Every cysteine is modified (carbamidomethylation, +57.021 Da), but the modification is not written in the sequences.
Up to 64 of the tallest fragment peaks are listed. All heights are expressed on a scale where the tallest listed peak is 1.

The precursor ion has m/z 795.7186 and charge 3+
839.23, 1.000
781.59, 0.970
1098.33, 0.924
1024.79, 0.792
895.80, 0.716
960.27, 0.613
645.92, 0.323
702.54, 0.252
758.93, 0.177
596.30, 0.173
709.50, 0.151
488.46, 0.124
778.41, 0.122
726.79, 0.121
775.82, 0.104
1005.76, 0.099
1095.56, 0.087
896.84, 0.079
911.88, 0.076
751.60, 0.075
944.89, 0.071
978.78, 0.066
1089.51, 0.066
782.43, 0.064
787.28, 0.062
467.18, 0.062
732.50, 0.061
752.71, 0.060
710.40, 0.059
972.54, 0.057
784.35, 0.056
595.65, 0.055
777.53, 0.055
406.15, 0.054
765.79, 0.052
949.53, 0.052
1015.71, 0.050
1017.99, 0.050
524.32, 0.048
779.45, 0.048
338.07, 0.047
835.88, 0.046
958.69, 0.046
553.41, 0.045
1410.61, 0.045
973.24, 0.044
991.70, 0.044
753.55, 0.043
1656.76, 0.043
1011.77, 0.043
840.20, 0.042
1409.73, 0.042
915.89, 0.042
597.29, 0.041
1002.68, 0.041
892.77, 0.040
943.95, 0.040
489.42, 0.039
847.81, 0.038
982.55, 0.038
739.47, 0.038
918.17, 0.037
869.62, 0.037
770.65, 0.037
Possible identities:
* (carb)-FFEEICLLDQAFVKNPDEK 85%
PTMs: carbamylation on the N-terminus
Chemical formula: C108H161N25O34S
Precursor error: -0.8 ppm
Bond coverage: 12 of 18
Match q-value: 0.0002
Source protein: Elongation factor Ts (tsf, P80700)
Taxon: Bacillus subtilis
Observed mass: 2384.134 Da
Ions assigned:
839.23, 1.000 <y14^2+>
781.59, 0.970 <?>
1098.33, 0.924 <y18^2+>
1024.79, 0.792 <y17^2+>
895.80, 0.716 <y15^2+>
960.27, 0.613 <y16^2+>
645.92, 0.323 <y11^2+>
702.54, 0.252 <y12^2+>
758.93, 0.177 <y13^2+>
596.30, 0.173 <b4>
709.50, 0.151 <b5>
488.46, 0.124 <y4>
778.41, 0.122 <?>
726.79, 0.121 <y18-18^3+ or y18-17^3+>
775.82, 0.104 <?>
1005.76, 0.099 <?>
1095.56, 0.087 <b8>
896.84, 0.079 <?>
911.88, 0.076 <?>
751.60, 0.075 <?>
944.89, 0.071 <?>
978.78, 0.066 <?>
1089.51, 0.066 <?>
782.43, 0.064 <?>
787.28, 0.062 <?>
467.18, 0.062 <b3>
732.50, 0.061 <?>
752.71, 0.060 <?>
710.40, 0.059 <b5 iso1>
972.54, 0.057 <?>
784.35, 0.056 <?>
595.65, 0.055 <?>
777.53, 0.055 <?>
406.15, 0.054 <?>
765.79, 0.052 <?>
949.53, 0.052 <b15^2+>
1015.71, 0.050 <?>
1017.99, 0.050 <?>
524.32, 0.048 <y9^2+>
779.45, 0.048 <?>
338.07, 0.047 <b2>
835.88, 0.046 <?>
958.69, 0.046 <y8-18>
553.41, 0.045 <?>
1410.61, 0.045 <b11 iso1>
973.24, 0.044 <?>
991.70, 0.044 <?>
753.55, 0.043 <?>
1656.76, 0.043 <?>
1011.77, 0.043 <?>
840.20, 0.042 <?>
1409.73, 0.042 <b11>
915.89, 0.042 <?>
597.29, 0.041 <b4 iso1>
1002.68, 0.041 <?>
892.77, 0.040 <b14^2+>
943.95, 0.040 <?>
489.42, 0.039 <y4 iso1>
847.81, 0.038 <?>
982.55, 0.038 <b7>
739.47, 0.038 <?>
918.17, 0.037 <?>
869.62, 0.037 <b6>
770.65, 0.037 <?>

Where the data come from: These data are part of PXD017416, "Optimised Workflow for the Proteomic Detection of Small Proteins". Taxon: Bacillus subtilis subsp. subtilis str. 168. Cells sonicated; optional small-protein enrichment on 8.5 nm pore styrene-divinylbenzene resin; TCEP/iodoacetamide; digestion with trypsin, Lys-C or Arg-C (RapiGest in main experiment); C18 tips; nanoLC C18 20 cm; top20 CID on Orbitrap Elite or top10 HCD on Q Exactive. Proteins were subjected to digestion with trypsin. MS/MS fragmentation: CID. MS2 resolution: low (0.5 m/z tolerance).